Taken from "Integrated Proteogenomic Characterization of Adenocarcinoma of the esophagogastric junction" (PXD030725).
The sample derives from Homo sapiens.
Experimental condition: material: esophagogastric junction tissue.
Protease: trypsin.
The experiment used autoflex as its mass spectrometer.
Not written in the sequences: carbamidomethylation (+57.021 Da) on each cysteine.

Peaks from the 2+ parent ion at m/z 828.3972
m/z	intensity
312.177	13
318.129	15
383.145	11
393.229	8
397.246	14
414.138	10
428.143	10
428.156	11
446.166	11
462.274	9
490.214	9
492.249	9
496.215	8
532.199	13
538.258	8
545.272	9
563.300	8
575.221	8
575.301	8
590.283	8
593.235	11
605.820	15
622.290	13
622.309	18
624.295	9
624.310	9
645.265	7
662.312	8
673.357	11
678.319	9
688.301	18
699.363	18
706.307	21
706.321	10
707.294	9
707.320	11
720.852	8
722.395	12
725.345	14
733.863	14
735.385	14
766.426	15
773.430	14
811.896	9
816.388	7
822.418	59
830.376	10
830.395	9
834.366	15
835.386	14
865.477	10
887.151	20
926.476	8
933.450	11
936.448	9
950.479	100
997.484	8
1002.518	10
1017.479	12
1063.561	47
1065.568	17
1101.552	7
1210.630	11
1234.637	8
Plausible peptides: {"DGSWFIQSLCAMLK": "confident"}
Modifications: only the fixed ones
Intensity explained: 43%
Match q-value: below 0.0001
Protein match: Caspase-3 (CASP3, P42574)
Residues: 211-224
Taxon: Homo sapiens
Residues whose order the peaks leave open: D1-W4, A11-K14
Assignments:
m/z 428.156: b4-H2O
m/z 446.166: b4
m/z 462.274: y4
m/z 575.221: b5-H2O
m/z 575.301: int. WFIQ
m/z 593.235: b5
m/z 605.820: y10++
m/z 622.309: y5
m/z 678.319: a6
m/z 688.301: b6-H2O
m/z 706.321: b6
m/z 733.863: y12-NH3++
m/z 735.385: y6
m/z 822.418: y7
m/z 933.450: y8-NH3
m/z 950.479: y8
m/z 1063.561: y9
m/z 1210.630: y10